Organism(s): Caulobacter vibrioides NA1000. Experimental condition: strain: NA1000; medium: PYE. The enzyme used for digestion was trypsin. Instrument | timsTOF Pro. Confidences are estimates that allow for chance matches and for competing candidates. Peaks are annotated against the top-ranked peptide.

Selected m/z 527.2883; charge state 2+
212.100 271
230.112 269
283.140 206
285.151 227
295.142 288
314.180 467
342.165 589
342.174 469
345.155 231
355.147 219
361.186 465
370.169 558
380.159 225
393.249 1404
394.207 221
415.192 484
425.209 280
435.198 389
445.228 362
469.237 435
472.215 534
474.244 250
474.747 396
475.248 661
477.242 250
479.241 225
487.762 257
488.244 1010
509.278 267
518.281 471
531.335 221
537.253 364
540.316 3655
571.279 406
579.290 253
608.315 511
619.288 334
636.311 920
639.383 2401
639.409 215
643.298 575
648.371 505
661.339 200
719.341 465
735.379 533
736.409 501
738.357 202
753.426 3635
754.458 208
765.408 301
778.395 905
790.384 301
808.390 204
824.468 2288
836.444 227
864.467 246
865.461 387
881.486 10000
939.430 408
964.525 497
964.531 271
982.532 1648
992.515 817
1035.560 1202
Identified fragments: {"393.249": "y3", "540.316": "y4", "639.383": "y5", "753.426": "y6", "824.468": "y7", "881.486": "y8", "982.532": "y9", "230.112": "b3", "415.192": "b5", "808.390": "b8", "864.467": "y8-NH3", "964.525": "y9-H2O", "212.100": "b3-H2O", "283.140": "b4-H2O", "790.384": "b8-H2O", "518.281": "p-H2O++", "295.142": "FF internal", "342.174": "GANV internal", "361.186": "NVF internal"}
Peptide call: ATGANVFFVK (99%)
PTMs: none; Mass error: -3.3 ppm; Cleavages seen: 8 of 9; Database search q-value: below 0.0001; Protein: Branched-chain-amino-acid aminotransferase (ilvE, A0A0H3CB77); Position in protein: 194-203; Precursor neutral mass: 1052.562 Da; Cleavage: one end was not made by the enzyme